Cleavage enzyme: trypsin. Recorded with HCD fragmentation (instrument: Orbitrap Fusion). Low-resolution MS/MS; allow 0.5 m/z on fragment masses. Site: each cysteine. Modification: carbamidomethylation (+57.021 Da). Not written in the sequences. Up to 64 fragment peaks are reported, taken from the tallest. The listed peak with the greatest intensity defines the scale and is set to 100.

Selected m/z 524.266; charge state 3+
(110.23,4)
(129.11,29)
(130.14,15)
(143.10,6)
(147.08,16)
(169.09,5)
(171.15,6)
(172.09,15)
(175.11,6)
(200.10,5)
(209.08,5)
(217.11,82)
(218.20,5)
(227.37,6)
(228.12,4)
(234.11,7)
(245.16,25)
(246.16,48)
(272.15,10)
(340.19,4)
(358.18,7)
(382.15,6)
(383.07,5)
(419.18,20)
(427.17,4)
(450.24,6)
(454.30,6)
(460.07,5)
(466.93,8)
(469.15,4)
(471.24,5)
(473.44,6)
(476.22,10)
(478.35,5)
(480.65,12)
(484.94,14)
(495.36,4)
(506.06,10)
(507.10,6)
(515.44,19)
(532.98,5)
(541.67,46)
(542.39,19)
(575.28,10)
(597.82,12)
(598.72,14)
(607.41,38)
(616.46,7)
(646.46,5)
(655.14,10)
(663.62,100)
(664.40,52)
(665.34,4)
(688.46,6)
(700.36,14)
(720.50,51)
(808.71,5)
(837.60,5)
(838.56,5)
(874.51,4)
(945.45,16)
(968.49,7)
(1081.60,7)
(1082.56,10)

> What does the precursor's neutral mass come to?
That works out to 1569.776 Da: (m/z − 1.00728) × 3.

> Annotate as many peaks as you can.
  147.08 y1 +K
  246.16 y2 +V
  646.46 y5 +RED
  874.51 y7 +NN
  945.45 y8 +A
  473.44 y8^2
  1082.56 y9 +H
  607.41 y10^2 +M
  720.50 y12^2 +LL
  480.65 y12^3
  245.16 b2 +ML
  358.18 b3 +L
  1081.60 b9
  129.11 y1-H2O
  471.24 b4-H2O
  217.11 a2
  541.67 y9^2 or b9^2
  598.72 y10-NH3^2 or y10-H2O^2
  663.62 b11^2 or y11^2

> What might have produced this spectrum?
MLLMHANNREDVK, probability 0.99